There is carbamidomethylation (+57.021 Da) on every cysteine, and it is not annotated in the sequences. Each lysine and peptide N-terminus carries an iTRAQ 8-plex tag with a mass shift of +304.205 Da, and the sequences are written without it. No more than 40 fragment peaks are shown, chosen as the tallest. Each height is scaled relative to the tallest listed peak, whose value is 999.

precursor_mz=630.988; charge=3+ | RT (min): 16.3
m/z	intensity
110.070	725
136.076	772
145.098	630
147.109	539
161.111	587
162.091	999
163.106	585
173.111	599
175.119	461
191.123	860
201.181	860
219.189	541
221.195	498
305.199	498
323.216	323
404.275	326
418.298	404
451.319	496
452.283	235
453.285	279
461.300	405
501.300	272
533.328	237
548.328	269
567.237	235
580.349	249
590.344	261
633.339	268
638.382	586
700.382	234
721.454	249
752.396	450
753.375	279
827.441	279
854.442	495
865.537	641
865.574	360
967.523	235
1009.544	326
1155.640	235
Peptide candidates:
  FQGDATITDHNVIR [confident]
Elemental formula: C75[13C]7H131N24[15N]O26 | Calculated mass: 1889.9902 Da | Cleavages seen: 9 of 13 | Stretches of unproven order: G3-D4, A5-T6, N11-I13
Peak annotations:
ion	m/z
imm(H)	110.070
y1	175.119
b1	452.283
y4	501.300
b2	580.349
y5	638.382
b4	752.396
y6	753.375
y7	854.442
y8	967.523

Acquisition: The analysed material came from Arachis hypogaea. Experimental condition: run type: fraction series; material: shell; extract: high-pH reversed-phase peptide fraction; itraq channels: mixed treatment conditions. Digestion was done with trypsin. Data were collected on TripleTOF 5600.